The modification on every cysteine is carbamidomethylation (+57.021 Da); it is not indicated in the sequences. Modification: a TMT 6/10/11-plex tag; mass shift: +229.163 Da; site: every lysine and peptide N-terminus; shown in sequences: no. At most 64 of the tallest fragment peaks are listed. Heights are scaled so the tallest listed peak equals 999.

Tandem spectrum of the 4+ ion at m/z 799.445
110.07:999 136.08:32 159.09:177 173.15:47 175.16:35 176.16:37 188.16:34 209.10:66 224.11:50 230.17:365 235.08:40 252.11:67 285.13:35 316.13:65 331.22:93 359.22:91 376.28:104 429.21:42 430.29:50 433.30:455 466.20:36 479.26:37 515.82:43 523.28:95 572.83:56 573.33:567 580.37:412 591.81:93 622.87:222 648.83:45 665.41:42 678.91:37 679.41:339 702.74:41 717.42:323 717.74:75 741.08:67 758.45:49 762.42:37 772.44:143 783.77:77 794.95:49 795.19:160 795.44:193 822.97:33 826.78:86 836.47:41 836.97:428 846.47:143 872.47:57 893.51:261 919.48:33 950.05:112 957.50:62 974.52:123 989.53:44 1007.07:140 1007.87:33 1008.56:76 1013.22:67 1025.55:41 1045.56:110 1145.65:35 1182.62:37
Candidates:
#1 TVGGKEDVIWELLNHAQEHFGK (0.99)
PTMs: only the fixed ones | Theoretical neutral mass: 3193.7493 Da | Matched intensity: 89% | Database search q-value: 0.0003 | Protein: Serotransferrin (TF, Q29443) | Protein positions: 278-299
What each peak is:
376.28 → y1
433.30 → y2
580.37 → y3
717.42 → y4
359.22 → y4(2+)
846.47 → y5
974.52 → y6
1045.56 → y7
523.28 → y7(2+)
1182.62 → y8
591.81 → y8(2+)
648.83 → y9(2+)
919.48 → y13(2+)
1025.55 → y15(2+)
331.22 → b1
430.29 → b2
515.82 → b6(2+)
1145.65 → b7
573.33 → b7(2+)
622.87 → b8(2+)
679.41 → b9(2+)
772.44 → b10(2+)
836.97 → b11(2+)
893.51 → b12(2+)
950.05 → b13(2+)
1007.07 → b14(2+)
741.08 → b16(3+)
783.77 → b17(3+)
826.78 → b18(3+)
872.47 → b19(3+)
957.50 → y6-NH3
479.26 → y6-NH3(2+)
795.19 → p-NH3(4+)
209.10 → internal HA
224.11 → internal NH-CO
252.11 → internal NH
285.13 → internal HF
316.13 → internal WE
429.21 → internal IWE
466.20 → internal HAQE
110.07 → imm(H)
159.09 → imm(W)
230.17 → cleaved tag
795.44 → p-NH3(4+) iso1

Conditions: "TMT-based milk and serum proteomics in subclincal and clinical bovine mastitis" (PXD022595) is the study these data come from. Sample species: Bos taurus. Sample details: material: serum. Enzyme: trypsin. Acquired on Q Exactive.